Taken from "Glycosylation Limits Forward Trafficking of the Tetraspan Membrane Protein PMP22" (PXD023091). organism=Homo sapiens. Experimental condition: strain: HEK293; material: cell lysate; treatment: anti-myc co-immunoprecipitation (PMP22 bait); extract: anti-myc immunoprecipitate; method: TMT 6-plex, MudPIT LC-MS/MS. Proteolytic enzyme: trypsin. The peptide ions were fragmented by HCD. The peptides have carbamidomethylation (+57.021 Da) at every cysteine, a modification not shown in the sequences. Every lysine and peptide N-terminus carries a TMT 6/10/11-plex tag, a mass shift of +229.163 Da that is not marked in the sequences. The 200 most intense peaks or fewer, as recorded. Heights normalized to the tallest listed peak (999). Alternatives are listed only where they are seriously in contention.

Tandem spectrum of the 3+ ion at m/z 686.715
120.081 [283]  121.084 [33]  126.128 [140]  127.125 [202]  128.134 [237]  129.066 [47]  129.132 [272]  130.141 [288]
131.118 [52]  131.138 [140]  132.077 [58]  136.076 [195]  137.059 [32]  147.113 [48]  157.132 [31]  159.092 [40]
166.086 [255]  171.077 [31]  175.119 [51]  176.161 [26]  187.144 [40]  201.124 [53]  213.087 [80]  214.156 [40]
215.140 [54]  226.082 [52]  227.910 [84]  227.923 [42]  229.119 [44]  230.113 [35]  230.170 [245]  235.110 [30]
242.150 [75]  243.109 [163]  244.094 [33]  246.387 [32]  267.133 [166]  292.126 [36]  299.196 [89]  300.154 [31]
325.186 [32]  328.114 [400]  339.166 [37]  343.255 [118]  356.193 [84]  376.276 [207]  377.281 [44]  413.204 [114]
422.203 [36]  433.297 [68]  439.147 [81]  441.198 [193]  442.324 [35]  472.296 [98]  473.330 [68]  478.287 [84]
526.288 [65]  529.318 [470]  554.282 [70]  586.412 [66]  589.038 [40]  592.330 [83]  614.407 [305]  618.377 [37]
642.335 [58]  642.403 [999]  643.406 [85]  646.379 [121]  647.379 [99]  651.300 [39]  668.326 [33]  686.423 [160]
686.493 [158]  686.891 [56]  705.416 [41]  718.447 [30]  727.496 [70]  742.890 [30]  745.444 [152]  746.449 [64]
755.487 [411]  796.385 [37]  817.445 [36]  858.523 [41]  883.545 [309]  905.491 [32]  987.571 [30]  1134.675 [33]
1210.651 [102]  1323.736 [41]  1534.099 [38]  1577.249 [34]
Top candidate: LEGLIQPDDLINQLTF
ID confidence: near certain
Other candidates: none
PTMs: only the fixed ones
Formula: C91[13C]4H153N20[15N]O29
Calculated monoisotopic mass: 2057.1248 Da
Share of listed intensity explained: 66%
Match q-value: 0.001
Protein: FAS-associated factor 2 (FAF2, Q96CS3)
Protein's organism: Homo sapiens
Measured neutral mass: 2057.123 Da
Stretches of unproven order: P7-D9, I11-L14
Peak identities: 642.403 [b4]; 529.318 [b3]; 755.487 [b5]; 328.114 [PDD internal]; 883.545 [b6]; 614.407 [a4]; 130.141 [reporter ion]; 120.081 [Imm-F]; 129.132 [reporter ion]; 166.086 [y1]; 230.170 [whole tag]; 128.134 [reporter ion]; 127.125 [reporter ion]; 441.198 [PDDL internal]; 267.133 [y2]; 243.109 [NQ internal]; 126.128 [reporter ion]; 131.138 [reporter ion]; 343.255 [b1]; 1210.651 [b9]; 472.296 [b2]; 643.406 [b4 iso1]; 356.193 [INQ internal]; 213.087 [PD internal]; 242.150 [IQ internal]; 554.282 [PDDLI internal]; 727.496 [a5]; 215.140 [LT internal]; 201.124 [DL-CO internal]; 229.119 [DL internal]; 1323.736 [b10]; 187.144 [LT-CO internal]; 214.156 [IQ-CO internal]; 121.084 [Imm-F iso1]; 668.326 [PDDLIN internal]; 300.154 [EGL internal]